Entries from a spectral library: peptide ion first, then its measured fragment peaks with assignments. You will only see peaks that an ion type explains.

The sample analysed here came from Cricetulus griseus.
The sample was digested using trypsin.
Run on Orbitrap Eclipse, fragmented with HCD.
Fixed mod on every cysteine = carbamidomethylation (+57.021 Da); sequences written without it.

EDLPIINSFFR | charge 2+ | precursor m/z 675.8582
120.081 [11] = imm F
175.119 [15] = y1
183.149 [30] = LP-CO internal
211.144 [22] = LP internal
217.082 [7] = a2
227.066 [10] = b2-H2O
245.077 [41] = b2
324.229 [5] = LPI internal
358.161 [5] = b3
437.204 [5] = b4-H2O
438.273 [2] = PIIN internal
452.231 [2] = y3-NH3
455.215 [2] = b4
469.255 [3] = y3
488.770 [4] = y8-NH3++
497.280 [58] = y8++
550.288 [3] = b5-H2O
553.823 [6] = y9++
556.289 [9] = y4
568.297 [3] = b5
653.305 [3] = y5-NH3
670.332 [33] = y5
766.385 [3] = y6-NH3
783.416 [60] = y6
896.503 [14] = y7
976.529 [3] = y8-NH3
993.553 [100] = y8
Chance of being right: 99%

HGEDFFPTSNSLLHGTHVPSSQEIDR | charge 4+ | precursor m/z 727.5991
175.119 [21] = y1
195.088 [7] = b2
439.158 [10] = b4
466.228 [77] = y8++
532.270 [7] = y4
586.227 [36] = b5
626.625 [19] = b17+++
705.301 [8] = a6
723.096 [6] = parent-H2O++++
723.347 [13] = b13++
725.699 [11] = y20+++
731.856 [16] = y13++
733.296 [64] = b6
747.366 [14] = y6
788.398 [13] = y14++
834.397 [17] = y7
844.941 [8] = y15++
861.901 [16] = b16-H2O++
870.905 [12] = b16++
930.429 [15] = b17-H2O++
931.449 [100] = y8
939.435 [32] = b17++
945.478 [10] = y17++
980.478 [13] = y18-NH3++
1039.520 [11] = y19++
1040.021 [17] = y19++ iso1
1088.046 [23] = y20++
Chance of being right: 99%